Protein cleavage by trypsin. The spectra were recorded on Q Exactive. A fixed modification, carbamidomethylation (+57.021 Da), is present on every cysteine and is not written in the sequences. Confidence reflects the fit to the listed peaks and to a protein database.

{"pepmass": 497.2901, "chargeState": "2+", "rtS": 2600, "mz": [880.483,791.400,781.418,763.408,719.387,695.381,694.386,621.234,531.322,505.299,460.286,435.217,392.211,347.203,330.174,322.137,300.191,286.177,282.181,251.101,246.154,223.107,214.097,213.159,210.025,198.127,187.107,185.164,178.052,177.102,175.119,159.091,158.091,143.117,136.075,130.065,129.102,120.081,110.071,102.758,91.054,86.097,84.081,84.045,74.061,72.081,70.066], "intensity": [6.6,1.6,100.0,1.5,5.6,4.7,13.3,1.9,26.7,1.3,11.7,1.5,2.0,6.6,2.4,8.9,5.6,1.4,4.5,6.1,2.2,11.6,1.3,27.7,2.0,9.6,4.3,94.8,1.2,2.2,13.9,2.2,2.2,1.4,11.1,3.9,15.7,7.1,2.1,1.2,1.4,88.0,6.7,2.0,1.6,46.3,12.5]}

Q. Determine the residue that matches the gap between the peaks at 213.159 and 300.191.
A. Gap of 87.032 observed, consistent with residue mass 87.032 for serine (S).

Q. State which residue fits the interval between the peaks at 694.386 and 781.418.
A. Between the peaks lies a gap of 87.032, matching serine (S), for which the residue mass is 87.032.

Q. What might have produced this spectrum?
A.
* LVSYALTAR (prob. 99%)

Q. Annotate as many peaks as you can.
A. 175.12 (y(1)); 246.15 (y(2)); 347.20 (y(3)); 460.29 (y(4)); 531.32 (y(5)); 694.39 (y(6)); 781.42 (y(7)); 880.48 (y(8)); 213.16 (b(2)); 300.19 (b(3)); 158.09 (y(1)-NH3); 330.17 (y(3)-NH3); 763.41 (y(7)-H2O); 282.18 (b(3)-H2O); 185.16 (a(2)); 187.11 (internal VS); 223.11 (internal SY-CO); 251.10 (internal SY); 286.18 (internal ALT); 322.14 (internal SYA); 72.08 (immonium V); 74.06 (immonium T); 86.10 (immonium L/I); 136.08 (immonium Y)

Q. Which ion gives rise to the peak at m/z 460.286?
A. m/z 460.286 corresponds to y(4), i.e. the last 4 residues (LTAR), charge 1+.